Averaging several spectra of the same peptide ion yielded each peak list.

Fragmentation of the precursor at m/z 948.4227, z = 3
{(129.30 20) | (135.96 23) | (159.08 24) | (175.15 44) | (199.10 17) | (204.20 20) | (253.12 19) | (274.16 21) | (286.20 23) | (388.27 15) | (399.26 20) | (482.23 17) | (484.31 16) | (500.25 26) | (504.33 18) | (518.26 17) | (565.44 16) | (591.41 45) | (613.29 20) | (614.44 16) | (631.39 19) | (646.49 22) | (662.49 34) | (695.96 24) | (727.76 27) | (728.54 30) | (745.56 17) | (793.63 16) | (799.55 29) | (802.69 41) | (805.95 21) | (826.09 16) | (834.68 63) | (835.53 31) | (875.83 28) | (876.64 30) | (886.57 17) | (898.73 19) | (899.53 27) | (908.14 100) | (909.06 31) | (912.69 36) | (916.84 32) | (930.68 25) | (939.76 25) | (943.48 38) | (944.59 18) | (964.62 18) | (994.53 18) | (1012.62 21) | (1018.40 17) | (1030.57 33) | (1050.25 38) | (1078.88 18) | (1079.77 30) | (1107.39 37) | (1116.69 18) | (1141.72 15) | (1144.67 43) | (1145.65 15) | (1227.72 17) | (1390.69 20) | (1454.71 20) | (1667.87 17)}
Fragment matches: y1 +R = 175.15; y4 +TLD = 504.33; y5 +S = 591.41; y6 +A = 662.49; y7 +H = 799.55; y8 +S = 886.57; y9 +G = 943.48; y10 +S = 1030.57; y11 +N = 1144.67; y13 +YM[Oxidation] = 1454.71; y13++ = 727.76; y15++ +GV = 805.95; y16 +G = 1667.87; y16++ = 834.68; y17++ +F = 908.14; y18++ +I = 964.62; y20++ +GN = 1050.25; y21++ +N = 1107.39; b5 = 518.26; b6 +L = 631.39; b7 +N = 745.56; b5-H2O = 500.25; b6-H2O = 613.29; b17-H2O++ = 898.73; y9 iso1 = 944.59; y11 iso1 = 1145.65
Top hit: EDTDGLNGNIFGGVYM[Oxidation]NSGSHASTLDR, probability 99%
Monoisotopic mass: 2842.2464 Da
Share of listed intensity explained: 48%
Backbone bonds with an ion: 17 of 26
Order taken from the database: E1-G5, G8-N9, G13-V14, Y15-M16, T24-D26

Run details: The specimen is from Zea mays. Fragmentation type: HCD. Expect fragment mass errors of up to 0.5 m/z.